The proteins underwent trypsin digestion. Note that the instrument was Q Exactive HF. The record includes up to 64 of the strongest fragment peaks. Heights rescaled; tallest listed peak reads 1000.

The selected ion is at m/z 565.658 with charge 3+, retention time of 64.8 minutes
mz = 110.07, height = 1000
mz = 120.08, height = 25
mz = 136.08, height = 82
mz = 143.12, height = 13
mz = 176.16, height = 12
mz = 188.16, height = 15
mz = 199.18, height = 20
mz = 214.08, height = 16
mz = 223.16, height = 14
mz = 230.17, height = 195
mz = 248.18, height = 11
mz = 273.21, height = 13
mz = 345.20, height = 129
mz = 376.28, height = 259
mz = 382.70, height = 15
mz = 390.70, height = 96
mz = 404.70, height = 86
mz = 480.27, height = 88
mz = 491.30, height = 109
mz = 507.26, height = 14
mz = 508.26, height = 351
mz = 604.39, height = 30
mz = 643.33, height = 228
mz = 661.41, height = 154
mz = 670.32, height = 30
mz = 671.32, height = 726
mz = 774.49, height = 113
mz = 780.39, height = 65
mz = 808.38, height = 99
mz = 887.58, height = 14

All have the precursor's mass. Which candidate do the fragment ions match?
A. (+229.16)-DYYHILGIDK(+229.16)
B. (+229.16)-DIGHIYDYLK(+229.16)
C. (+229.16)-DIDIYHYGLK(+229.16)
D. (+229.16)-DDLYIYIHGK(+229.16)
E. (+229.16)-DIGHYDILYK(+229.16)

(+229.16)-DYYHILGIDK(+229.16), choice A. A count of matched b and y ions gives 11 for A, 2 for B, 2 for C, 2 for D and 2 for E.

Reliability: 99%
Fragment annotation: imm. H 110.07; imm. Y 136.08; cleaved tag 230.17; b1+ 345.20; y1+ 376.28; b4++ 404.70; a2+ 480.27; y2+ 491.30; b2+ 508.26; y3+ 604.39; a3+ 643.33; y4+ 661.41; b3+ 671.32; y5+ 774.49; a4+ 780.39; b4+ 808.38; y6+ 887.58